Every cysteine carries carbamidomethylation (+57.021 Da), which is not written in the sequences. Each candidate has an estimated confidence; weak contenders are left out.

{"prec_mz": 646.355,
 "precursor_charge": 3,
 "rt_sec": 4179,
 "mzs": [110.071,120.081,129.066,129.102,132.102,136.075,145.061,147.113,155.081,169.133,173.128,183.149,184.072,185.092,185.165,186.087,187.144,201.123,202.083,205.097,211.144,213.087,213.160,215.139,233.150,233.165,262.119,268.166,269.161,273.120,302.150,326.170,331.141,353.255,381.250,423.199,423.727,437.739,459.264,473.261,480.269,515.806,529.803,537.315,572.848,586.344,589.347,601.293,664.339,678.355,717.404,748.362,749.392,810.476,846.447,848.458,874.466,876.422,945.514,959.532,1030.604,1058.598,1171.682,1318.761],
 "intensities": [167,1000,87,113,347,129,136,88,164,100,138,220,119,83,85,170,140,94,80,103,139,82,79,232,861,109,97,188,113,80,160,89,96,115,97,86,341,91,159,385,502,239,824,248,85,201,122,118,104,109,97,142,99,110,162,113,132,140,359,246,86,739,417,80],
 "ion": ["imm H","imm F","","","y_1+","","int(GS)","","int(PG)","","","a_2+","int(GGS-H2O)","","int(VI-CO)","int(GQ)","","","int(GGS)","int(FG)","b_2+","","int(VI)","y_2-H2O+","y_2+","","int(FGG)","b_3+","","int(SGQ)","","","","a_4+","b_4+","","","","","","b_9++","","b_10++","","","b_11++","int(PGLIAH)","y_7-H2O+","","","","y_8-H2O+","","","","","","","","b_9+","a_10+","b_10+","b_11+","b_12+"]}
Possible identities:
- LPGLIAHQEVIFGGSGQTL (confidence 99%)
Elemental formula: C88H141N23O26
Bond coverage: 9 of 18
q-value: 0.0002
Taxon: Dehalobacter restrictus
Observed mass: 1936.043 Da
Termini: one end was not made by the enzyme
Order not shown by the fragments: L1-P2, I5-E9, G13-Q17

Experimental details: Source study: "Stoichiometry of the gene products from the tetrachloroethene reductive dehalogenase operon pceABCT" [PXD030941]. The sample analysed here came from Dehalobacter restrictus. Protease used: trypsin. How were the spectra acquired? On Orbitrap Exploris 480, using HCD.